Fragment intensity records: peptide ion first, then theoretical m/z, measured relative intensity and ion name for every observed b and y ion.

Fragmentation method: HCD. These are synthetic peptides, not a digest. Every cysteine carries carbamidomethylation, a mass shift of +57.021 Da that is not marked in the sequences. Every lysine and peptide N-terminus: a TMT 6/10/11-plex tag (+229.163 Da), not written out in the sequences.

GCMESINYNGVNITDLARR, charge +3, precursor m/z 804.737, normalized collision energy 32
175.119 170 y1
258.174 629 y4^2
287.192 30 b1
315.688 30 y5^2
447.222 40 b2
479.775 50 y8^2
515.341 70 y4
529.309 30 y9^2
557.820 999 y10^2
578.263 30 b3
707.305 130 b4
731.416 40 y6
753.395 30 y13^2
794.337 170 b5
853.453 60 y15^2
907.422 140 b6
958.543 60 y8
1021.464 160 b7
1119.546 50 b18^2
1184.528 50 b8

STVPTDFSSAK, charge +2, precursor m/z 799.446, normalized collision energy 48
317.202 719 b1
376.276 270 y1
418.250 999 b2
447.313 140 y2
517.318 220 b3
534.345 110 y3
621.377 100 y4
715.419 10 b5
768.445 90 y5
830.446 60 b6
883.472 20 y6
984.520 10 y7
1081.573 40 y8

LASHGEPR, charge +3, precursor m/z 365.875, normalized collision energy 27
175.119 130 y1
272.172 949 y2
298.151 350 y5^2
319.695 310 b4^2
341.667 50 y6^2
343.254 100 b1
348.206 270 b5^2
377.186 40 y7^2
401.214 60 y3
412.727 380 b6^2
414.291 290 b2
458.236 999 y4
501.323 789 b3
595.295 60 y5
682.327 40 y6

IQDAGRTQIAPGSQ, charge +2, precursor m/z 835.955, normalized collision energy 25
388.183 999 y4
586.340 666 b3
642.367 333 b10^2
762.920 333 b13^2
1085.570 333 y11

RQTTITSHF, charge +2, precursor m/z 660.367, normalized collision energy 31
166.086 130 y1
303.145 669 y2
390.177 160 y3
465.782 200 b6^2
491.225 170 y4
509.298 579 b7^2
577.828 879 b8^2
829.509 260 b5
930.557 250 b6
1017.589 999 b7

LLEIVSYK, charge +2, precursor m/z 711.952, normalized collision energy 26
343.254 999 b1
376.276 420 y1
456.338 749 b2
539.339 340 y2
585.381 989 b3
626.371 969 y3
698.465 889 b4
725.440 959 y4
797.533 779 b5
838.524 769 y5
884.565 290 b6
967.566 739 y6
1047.629 110 b7
1080.650 879 y7

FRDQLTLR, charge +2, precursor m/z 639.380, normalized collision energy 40
175.119 999 y1
288.203 100 y2
377.239 80 b1
388.716 50 b4^2
389.251 40 y3
445.258 40 b5^2
451.264 20 y7^2
495.782 120 b6^2
502.335 50 y4
533.340 110 b2
552.324 90 b7^2
630.393 500 y5
648.367 270 b3
745.420 150 y6
776.425 50 b4
889.509 40 b5
990.557 70 b6

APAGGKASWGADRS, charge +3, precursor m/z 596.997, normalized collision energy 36
106.050 20 y1
262.151 639 y2
301.207 999 b1
377.178 20 y3
398.260 20 b2
469.297 50 b3
470.803 130 b6^2
505.237 60 y5
506.321 140 b7^2
526.319 20 b4
549.837 240 b8^2
583.340 40 b5
603.825 20 y9^2
632.336 20 y10^2
642.877 130 b9^2
660.847 70 y11^2
671.388 130 b10^2
691.316 50 y6
696.365 60 y12^2
706.906 80 b11^2
744.891 749 y13^2
764.420 310 b12^2
778.348 50 y7
849.385 40 y8

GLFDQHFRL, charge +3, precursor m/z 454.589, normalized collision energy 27
286.669 320 y4^2
288.203 100 y2
350.698 220 y5^2
400.276 350 b2
408.212 50 y6^2
435.271 549 y3
464.248 100 b6^2
481.746 20 y7^2
537.782 20 b7^2
538.288 20 y8^2
547.344 220 b3
572.330 380 y4
662.371 999 b4
700.389 60 y5
790.430 230 b5
815.416 50 y6
962.484 10 y7